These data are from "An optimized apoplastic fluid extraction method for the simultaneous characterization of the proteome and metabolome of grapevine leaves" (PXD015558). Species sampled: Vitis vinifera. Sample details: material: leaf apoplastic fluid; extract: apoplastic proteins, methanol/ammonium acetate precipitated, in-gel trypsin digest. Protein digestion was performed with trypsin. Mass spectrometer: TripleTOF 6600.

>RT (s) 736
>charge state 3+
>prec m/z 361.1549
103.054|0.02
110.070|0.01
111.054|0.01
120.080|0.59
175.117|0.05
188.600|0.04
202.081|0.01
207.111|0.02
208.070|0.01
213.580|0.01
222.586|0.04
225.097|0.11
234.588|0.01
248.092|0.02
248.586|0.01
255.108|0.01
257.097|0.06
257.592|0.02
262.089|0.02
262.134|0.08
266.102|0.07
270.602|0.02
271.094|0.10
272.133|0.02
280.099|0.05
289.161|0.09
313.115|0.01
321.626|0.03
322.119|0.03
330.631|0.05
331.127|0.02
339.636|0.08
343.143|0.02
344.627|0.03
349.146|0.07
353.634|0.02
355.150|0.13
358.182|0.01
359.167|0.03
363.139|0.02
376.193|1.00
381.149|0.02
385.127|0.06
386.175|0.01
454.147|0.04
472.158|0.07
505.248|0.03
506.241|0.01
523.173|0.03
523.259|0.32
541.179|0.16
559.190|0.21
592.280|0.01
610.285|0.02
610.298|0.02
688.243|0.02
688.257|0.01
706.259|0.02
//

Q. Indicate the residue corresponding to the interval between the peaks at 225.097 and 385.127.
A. A difference of 160.030 is observed; it matches cysteine (C) with carbamidomethylation, residue mass 160.031.

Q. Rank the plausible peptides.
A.
1. SHC(cam)SSFSNR - 0.99

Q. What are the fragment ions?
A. 175.117 (y1) | 289.161 (y2) | 376.193 (y3) | 188.600 (y3(2+)) | 523.259 (y4) | 262.134 (y4(2+)) | 610.298 (y5) | 225.097 (b2) | 385.127 (b3) | 472.158 (b4) | 559.190 (b5) | 280.099 (b5(2+)) | 706.259 (b6) | 353.634 (b6(2+)) | 272.133 (y2-NH3) | 358.182 (y3-H2O) | 359.167 (y3-NH3) | 505.248 (y4-H2O) | 592.280 (y5-H2O) | 454.147 (b4-H2O) | 541.179 (b5-H2O) | 271.094 (b5-H2O(2+)) | 344.627 (b6-H2O(2+)) | 355.150 (precursor-H2O(3+)) | 202.081 (internal-SN) | 349.146 (internal-FSN) | 110.070 (immonium H) | 120.080 (immonium F)